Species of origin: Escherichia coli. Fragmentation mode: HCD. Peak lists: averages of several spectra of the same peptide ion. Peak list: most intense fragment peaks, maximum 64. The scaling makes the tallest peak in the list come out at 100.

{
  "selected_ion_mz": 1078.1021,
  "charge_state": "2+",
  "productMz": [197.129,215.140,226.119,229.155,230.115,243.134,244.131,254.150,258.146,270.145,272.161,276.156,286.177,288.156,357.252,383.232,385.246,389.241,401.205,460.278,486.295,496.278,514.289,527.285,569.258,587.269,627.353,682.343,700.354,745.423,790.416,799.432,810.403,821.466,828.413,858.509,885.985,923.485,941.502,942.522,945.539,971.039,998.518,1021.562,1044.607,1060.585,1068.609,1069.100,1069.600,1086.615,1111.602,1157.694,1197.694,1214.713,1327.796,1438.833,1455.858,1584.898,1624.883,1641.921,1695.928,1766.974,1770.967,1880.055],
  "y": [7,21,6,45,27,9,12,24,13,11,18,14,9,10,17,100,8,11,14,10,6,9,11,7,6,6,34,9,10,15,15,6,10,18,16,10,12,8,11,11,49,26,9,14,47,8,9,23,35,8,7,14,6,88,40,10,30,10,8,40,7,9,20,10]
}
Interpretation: LTGLEGEQLGIVSLREALEK
Confidence: 99%
Elemental formula: C94H163N25O32
Matched intensity: 72%
Bond coverage: 17 of 19
Protein match: Translation initiation factor IF-3 (infC, P0A707)
Order not fixed by the main ion series: R15-E16, E19-K20
Ion assignments:
197.129	b2-H2O
215.140	b2
243.134	internal-LE
254.150	b3-H2O
258.146	y2-H2O
272.161	b3
276.156	y2
357.252	a4
385.246	b4
389.241	y3
401.205	internal-TGLE
460.278	y4
486.295	a5
496.278	b5-H2O
514.289	b5
682.343	b7-H2O
700.354	b7
745.423	y6
810.403	b8-H2O
821.466	y15++
828.413	b8
858.509	y7
885.985	y16++
923.485	b9-H2O
941.502	b9
942.522	y17++
945.539	y8
971.039	y18++
998.518	b10
1021.562	y19++
1044.607	y9
1069.100	prec-H2O++
1069.600	prec-NH3++
1111.602	b11
1157.694	y10
1197.694	y11-NH3
1214.713	y11
1327.796	y12
1438.833	y13-NH3
1455.858	y13
1584.898	y14
1624.883	y15-NH3
1641.921	y15
1695.928	b16
1766.974	b17
1770.967	y16
1880.055	b18